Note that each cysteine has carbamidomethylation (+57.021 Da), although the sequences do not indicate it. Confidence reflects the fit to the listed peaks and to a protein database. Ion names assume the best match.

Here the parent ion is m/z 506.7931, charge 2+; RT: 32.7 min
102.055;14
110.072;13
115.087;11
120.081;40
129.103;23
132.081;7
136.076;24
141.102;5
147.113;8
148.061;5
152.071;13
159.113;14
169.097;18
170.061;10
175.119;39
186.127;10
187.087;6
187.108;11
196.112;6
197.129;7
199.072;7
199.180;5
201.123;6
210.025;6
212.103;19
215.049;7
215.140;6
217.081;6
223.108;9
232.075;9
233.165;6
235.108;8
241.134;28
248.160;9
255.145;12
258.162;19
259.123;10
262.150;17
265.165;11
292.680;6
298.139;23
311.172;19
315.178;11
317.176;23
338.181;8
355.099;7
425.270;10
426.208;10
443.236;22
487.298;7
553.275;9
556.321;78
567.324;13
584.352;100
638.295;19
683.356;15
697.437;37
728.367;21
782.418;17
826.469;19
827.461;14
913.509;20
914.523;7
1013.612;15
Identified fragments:
175.119	y1 +R
487.298	y4 +NVV
584.352	y5 +P
292.680	y5(2+)
697.437	y6 +L
826.469	y7 +E
913.509	y8 +S
187.108	b2 +VS
567.324	y5-NH3
169.097	b2-H2O
298.139	b3-H2O
159.113	a2
311.172	internal PNV
102.055	imm E
Putative peptide: VSELPNVVR (secure)
Chemical formula: C44H77N13O14
Calculated mass: 1011.5713 Da
Error: +0.3 ppm
Share of listed intensity explained: 34%
Bond coverage: 6 of 8
Protein: Glycine--tRNA ligase (Gars1, Q9CZD3)
Protein positions: 689-697
Protein's organism: Mus musculus
Specificity: one end was not made by the enzyme
Residues the ladder does not order: N6-V8

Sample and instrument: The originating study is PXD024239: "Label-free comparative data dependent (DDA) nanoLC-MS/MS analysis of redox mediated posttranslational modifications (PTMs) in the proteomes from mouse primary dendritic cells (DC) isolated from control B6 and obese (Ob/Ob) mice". The sample was sourced from Mus musculus. Protease: trypsin. Spectra from Q Exactive HF.